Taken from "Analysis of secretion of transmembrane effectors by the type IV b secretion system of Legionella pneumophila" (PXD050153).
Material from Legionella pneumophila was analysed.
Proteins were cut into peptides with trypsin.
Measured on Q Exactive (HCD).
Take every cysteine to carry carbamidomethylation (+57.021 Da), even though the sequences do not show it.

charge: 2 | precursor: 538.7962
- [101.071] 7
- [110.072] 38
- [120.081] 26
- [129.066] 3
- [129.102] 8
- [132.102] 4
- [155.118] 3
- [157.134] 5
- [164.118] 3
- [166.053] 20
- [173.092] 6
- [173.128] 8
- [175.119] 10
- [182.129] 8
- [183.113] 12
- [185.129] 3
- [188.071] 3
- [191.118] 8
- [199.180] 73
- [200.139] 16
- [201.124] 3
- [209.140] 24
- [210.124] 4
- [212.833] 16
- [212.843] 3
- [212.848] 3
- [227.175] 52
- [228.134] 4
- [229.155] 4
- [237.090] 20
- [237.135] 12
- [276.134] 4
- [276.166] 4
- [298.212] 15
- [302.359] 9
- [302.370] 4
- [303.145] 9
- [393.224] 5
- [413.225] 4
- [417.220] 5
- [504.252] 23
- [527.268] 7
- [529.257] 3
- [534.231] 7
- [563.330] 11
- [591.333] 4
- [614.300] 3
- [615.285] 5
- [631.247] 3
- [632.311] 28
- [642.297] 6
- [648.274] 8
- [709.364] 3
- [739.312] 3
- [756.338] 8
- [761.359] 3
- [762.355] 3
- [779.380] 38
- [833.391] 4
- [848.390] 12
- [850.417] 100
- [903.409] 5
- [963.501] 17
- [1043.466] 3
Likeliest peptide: ILAFQSNQR
Probability: 99%
Other possibilities: -
Calculated monoisotopic mass: 1075.5774 Da; Error: +0.4 ppm; Bond coverage: 7 of 8; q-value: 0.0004; Measured neutral mass: 1075.578 Da; Stretches of unproven order: N7-Q8
Marked peaks: {"101.071": "imm. Q", "120.081": "imm. F", "157.134": "int. LA-CO", "175.119": "y1", "185.129": "int. LA", "199.180": "a2", "227.175": "b2", "276.134": "int. FQ", "298.212": "b3", "417.220": "y3", "504.252": "y4", "614.300": "y5-H2O", "615.285": "y5-NH3", "632.311": "y5", "762.355": "y6-NH3", "779.380": "y6", "833.391": "y7-NH3", "850.417": "y7", "963.501": "y8"}